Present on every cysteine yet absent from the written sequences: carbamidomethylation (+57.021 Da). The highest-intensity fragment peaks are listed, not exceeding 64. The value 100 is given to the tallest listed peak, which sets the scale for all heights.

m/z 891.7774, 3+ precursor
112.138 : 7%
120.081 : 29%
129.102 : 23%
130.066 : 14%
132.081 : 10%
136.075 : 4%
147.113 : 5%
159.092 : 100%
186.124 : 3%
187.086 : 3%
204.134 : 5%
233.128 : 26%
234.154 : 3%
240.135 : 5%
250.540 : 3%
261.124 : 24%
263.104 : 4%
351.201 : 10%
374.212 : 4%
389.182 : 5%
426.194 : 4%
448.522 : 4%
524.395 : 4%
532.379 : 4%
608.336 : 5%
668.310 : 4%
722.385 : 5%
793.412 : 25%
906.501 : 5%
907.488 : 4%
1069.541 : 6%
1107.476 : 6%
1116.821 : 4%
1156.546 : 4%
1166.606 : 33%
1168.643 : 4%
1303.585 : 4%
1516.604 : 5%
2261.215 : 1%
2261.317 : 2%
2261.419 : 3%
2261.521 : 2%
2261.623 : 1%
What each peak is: 147.113 (y_1); 204.134 (y_2); 351.201 (y_3); 608.336 (y_6); 722.385 (y_7); 793.412 (y_8); 906.501 (y_9); 1069.541 (y_10); 1166.606 (y_11); 1107.476 (b_9); 129.102 (y_1-H2O); 186.124 (y_2-H2O); 240.135 (b_2-H2O); 1303.585 (b_11-H2O); 233.128 (PY-CO internal); 261.124 (PY internal); 120.081 (Imm-F); 136.075 (Imm-Y); 159.092 (Imm-W)
Sequences that fit:
#1 EKTDEELFDLTWPYIANSGIFGK - 90%
PTMs: none; Elemental formula: C124H181N27O39; Monoisotopic mass: 2672.3010 Da; Precursor mass error: +3.5 ppm; Share of listed intensity explained: 76%

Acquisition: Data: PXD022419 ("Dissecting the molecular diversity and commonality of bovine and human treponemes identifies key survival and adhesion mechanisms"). Recorded for this sample: organism: Treponema pedis; material: cell pellet. Protein digestion was performed with trypsin. Measurements were performed with Q Exactive as the instrument.